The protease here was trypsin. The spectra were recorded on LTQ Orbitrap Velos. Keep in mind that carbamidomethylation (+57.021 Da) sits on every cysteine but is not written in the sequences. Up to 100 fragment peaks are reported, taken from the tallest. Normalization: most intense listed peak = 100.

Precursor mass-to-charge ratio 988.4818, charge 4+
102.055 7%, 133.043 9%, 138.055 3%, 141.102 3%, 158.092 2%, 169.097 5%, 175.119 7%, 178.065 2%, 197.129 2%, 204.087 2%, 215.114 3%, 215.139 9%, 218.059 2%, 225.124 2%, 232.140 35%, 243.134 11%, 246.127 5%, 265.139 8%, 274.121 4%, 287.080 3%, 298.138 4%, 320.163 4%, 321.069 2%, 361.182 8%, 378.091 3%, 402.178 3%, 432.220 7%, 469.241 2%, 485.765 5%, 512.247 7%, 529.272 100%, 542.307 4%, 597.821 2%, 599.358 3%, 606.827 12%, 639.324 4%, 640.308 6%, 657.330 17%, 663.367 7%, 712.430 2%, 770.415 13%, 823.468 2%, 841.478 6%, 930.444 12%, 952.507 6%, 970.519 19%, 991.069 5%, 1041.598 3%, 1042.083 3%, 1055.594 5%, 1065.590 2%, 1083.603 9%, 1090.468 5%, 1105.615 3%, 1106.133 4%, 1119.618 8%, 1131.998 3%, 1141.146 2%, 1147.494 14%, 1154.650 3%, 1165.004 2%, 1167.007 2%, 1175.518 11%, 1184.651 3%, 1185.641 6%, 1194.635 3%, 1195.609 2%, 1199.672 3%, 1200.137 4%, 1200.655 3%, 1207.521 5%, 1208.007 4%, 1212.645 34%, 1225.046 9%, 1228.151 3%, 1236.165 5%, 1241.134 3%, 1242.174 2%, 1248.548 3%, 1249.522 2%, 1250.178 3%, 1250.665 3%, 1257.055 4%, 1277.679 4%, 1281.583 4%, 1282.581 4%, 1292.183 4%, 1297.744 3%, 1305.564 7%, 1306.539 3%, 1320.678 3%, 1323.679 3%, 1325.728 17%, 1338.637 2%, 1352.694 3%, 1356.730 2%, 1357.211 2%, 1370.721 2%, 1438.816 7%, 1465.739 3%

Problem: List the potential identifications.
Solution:
  ELLSRLEELELLVSSLREQCTM[+15.9949]GTGCCLQPAEGR, probability 0.99

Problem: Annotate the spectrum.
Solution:
* 175.119 = y1
* 232.140 = y2
* 361.182 = y3
* 432.220 = y4
* 529.272 = y5
* 265.139 = y5 2+
* 657.330 = y6
* 770.415 = y7
* 930.444 = y8
* 1090.468 = y9
* 1147.494 = y10
* 1248.548 = y11
* 1305.564 = y12
* 1207.521 = y21 2+
* 1257.055 = y22 2+
* 243.134 = b2
* 712.430 = b6
* 841.478 = b7
* 970.519 = b8
* 485.765 = b8 2+
* 1083.603 = b9
* 542.307 = b9 2+
* 1212.645 = b10
* 606.827 = b10 2+
* 1325.728 = b11
* 663.367 = b11 2+
* 1438.816 = b12
* 991.069 = b17 2+
* 1055.594 = b18 2+
* 1119.618 = b19 2+
* 1323.679 = b22 2+
* 158.092 = y1-NH3
* 215.114 = y2-NH3
* 512.247 = y5-NH3
* 639.324 = y6-H2O
* 640.308 = y6-NH3
* 320.163 = y6-H2O 2+
* 1175.518 = y21-CH4SO 2+
* 1225.046 = y22-CH4SO 2+
* 225.124 = b2-H2O
* 823.468 = b7-H2O
* 952.507 = b8-H2O
* 1065.590 = b9-H2O
* 1194.635 = b10-H2O
* 1195.609 = b10-NH3
* 597.821 = b10-H2O 2+
* 102.055 = a1
* 215.139 = a2
* 1184.651 = a10
* 141.102 = internal PA-CO
* 169.097 = internal PA
* 218.059 = internal GC
* 246.127 = internal CL-CO
* 274.121 = internal CL
* 298.138 = internal PAE
* 321.069 = internal CC
* 378.091 = internal GCC
* 402.178 = internal CLQ
* 133.043 = imm. C(cam)

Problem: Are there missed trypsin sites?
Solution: Yes, 2; the enzyme did not cut after R5 and R17.

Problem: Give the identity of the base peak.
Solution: The signal at m/z 529.272 is annotated y5: the last 5 residues (PAEGR), charge 1+.

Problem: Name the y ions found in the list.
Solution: y1, y2, y3, y4, y5, y6, y7, y8, y9, y10, y11, y12, y21 and y22.